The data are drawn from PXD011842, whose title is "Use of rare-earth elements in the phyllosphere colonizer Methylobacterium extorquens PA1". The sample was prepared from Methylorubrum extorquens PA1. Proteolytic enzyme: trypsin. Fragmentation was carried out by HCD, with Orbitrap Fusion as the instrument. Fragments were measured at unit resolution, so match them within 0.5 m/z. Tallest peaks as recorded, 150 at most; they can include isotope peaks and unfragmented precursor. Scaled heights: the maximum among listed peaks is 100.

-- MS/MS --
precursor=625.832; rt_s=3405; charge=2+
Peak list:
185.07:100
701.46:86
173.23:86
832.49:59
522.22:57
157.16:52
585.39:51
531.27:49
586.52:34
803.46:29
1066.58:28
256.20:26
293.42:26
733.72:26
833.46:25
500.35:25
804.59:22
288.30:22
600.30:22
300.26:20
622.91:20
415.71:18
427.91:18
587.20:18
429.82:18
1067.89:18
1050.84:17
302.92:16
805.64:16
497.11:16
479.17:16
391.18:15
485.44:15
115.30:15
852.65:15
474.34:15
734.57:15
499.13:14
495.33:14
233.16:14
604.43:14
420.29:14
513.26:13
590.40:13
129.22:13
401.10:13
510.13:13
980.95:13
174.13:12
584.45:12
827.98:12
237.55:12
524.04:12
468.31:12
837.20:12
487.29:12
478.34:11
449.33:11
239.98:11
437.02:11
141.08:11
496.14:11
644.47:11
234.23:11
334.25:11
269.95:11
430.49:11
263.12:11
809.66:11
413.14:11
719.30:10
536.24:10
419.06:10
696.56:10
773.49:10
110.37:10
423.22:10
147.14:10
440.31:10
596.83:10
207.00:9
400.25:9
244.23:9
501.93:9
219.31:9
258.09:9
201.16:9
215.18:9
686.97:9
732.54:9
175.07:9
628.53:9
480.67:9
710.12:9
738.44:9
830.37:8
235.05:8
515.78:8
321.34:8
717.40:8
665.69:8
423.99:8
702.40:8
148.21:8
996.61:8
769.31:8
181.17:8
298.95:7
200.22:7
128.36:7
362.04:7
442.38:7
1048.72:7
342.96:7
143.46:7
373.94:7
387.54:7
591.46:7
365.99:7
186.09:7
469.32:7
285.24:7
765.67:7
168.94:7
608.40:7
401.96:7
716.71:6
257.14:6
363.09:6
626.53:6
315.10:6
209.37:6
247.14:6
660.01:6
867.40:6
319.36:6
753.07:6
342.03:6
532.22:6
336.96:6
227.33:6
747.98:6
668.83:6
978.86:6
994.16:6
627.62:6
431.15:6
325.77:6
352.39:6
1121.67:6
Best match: ALAYMGLTPGTR, probability 0.99
Modified residues: none | Formula: C55H91N15O16S | Explained intensity: 25% | Backbone bonds with an ion: 6 of 11 | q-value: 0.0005 | Protein: 3-isopropylmalate dehydratase large subunit (leuC, B7KRK4) | Location: 324-335 | Organism: Methylorubrum extorquens | Neutral mass: 1249.649 Da
Ions assigned:
157.16 → a2
185.07 → b2
256.20 → b3
513.26 → y5-H2O
522.22 → a5
531.27 → y5
644.47 → y6
701.46 → y7
803.46 → b8-H2O
832.49 → y8
833.46 → y8+i
1066.58 → y10